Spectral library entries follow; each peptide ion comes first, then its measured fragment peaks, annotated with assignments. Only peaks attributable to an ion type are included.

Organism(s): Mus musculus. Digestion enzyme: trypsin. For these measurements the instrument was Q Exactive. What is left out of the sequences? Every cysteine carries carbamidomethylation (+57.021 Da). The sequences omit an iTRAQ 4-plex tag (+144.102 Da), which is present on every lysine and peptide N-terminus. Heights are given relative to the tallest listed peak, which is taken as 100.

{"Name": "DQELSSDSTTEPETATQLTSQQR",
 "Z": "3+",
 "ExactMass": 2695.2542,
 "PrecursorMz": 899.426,
 "peaks": [[175.12,35,"y1"],[199.11,27,"internal-EP-CO"],[227.10,35,"internal-EP"],[230.11,8,"internal-TQ"],[260.14,14,"b1"],[286.15,10,"y2-NH3"],[303.18,9,"y2"],[310.14,26,"internal-TEP-H2O"],[328.15,19,"internal-TEP"],[388.20,18,"b2"],[431.23,9,"y3"],[489.24,18,"a3"],[517.24,100,"b3"],[602.33,8,"a4"],[619.32,38,"y5"],[630.32,71,"b4"],[699.34,24,"b5-H2O"],[717.35,24,"b5"],[732.40,36,"y6"],[786.38,10,"b6-H2O"],[804.39,9,"b6"],[843.43,9,"y7-NH3"],[860.46,19,"y7"],[901.40,9,"b7-H2O"],[919.41,51,"b7"],[961.51,36,"y8"],[988.43,10,"b8-H2O"],[1006.45,13,"b8"],[1032.54,19,"y9"],[1089.47,7,"b9-H2O"],[1133.59,22,"y10"],[1359.68,41,"y12"]]}
Posterior probability: 99%

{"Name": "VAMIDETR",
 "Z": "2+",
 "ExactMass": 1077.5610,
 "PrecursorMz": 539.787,
 "peaks": [[145.11,45,"tag ion"],[158.09,20,"y1-NH3"],[175.12,56,"y1"],[216.18,14,"a1"],[244.18,15,"b1"],[259.14,12,"y2-NH3"],[276.17,73,"y2"],[315.21,19,"b2"],[387.20,6,"y3-H2O"],[405.21,45,"y3"],[418.26,12,"a3"],[446.26,29,"b3"],[503.21,7,"y4-NH3"],[520.24,11,"y4"],[559.34,9,"b4"],[633.32,18,"y5"],[674.37,29,"b5"],[764.36,25,"y6"],[803.41,9,"b6"],[835.40,100,"y7"]]}
Posterior probability: 99%

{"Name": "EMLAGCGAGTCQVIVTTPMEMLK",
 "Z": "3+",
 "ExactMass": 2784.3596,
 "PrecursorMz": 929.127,
 "peaks": [[133.04,13,"Imm-C(cam)"],[145.11,31,"tag ion"],[274.15,15,"b1"],[289.10,21,"internal-CQ"],[291.21,100,"y1"],[358.14,22,"internal-PME"],[404.30,33,"y2"],[405.19,19,"b2"],[518.28,33,"b3"],[535.34,23,"y3"],[589.31,33,"b4"],[646.33,17,"b5"],[664.38,19,"y4"],[778.37,11,"a6"],[795.42,11,"y5"],[806.36,15,"b6"],[863.39,31,"b7"],[892.47,57,"y6"],[934.42,25,"b8"],[991.44,18,"b9"],[993.52,10,"y7"],[1094.58,15,"y8"],[1193.64,12,"y9"]]}
Posterior probability: 99%

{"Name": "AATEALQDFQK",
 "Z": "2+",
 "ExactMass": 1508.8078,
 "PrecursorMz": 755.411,
 "peaks": [[120.08,35,"Imm-F"],[145.11,72,"tag ion"],[188.15,30,"a1"],[216.15,44,"b1"],[259.19,16,"a2"],[287.18,30,"b2"],[291.21,100,"y1"],[370.22,30,"b3-H2O"],[388.23,23,"b3"],[401.26,16,"y2-H2O"],[402.24,28,"y2-NH3"],[419.27,25,"y2"],[499.26,15,"b4-H2O"],[517.27,74,"b4"],[566.34,88,"y3"],[588.31,89,"b5"],[681.37,29,"y4"],[701.40,23,"b6"],[792.40,19,"y5-NH3"],[809.43,21,"y5"],[922.51,20,"y6"],[944.48,15,"b8"],[993.55,24,"y7"]]}
Posterior probability: 99%

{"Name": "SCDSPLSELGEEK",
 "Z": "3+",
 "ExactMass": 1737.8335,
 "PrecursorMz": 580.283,
 "peaks": [[102.06,11,"Imm-E"],[145.11,11,"tag ion"],[189.09,5,"internal-SE-CO"],[199.07,8,"internal-SE-H2O"],[217.08,11,"internal-SE"],[232.14,9,"b1"],[291.21,53,"y1"],[392.17,6,"b2"],[402.25,16,"y2-H2O"],[420.26,37,"y2"],[507.20,42,"b3"],[531.29,9,"y3-H2O"],[549.30,15,"y3"],[566.24,6,"a4"],[576.22,46,"b4-H2O"],[588.31,8,"y4-H2O"],[594.23,95,"b4"],[606.32,100,"y4"],[673.27,7,"b5-H2O"],[691.28,10,"b5"],[719.41,22,"y5"],[776.37,8,"a6"],[804.37,27,"b6"],[873.39,27,"b7-H2O"],[891.40,8,"b7"],[935.48,9,"y7"],[1002.43,10,"b8-H2O"],[1020.44,13,"b8"]]}
Posterior probability: 99%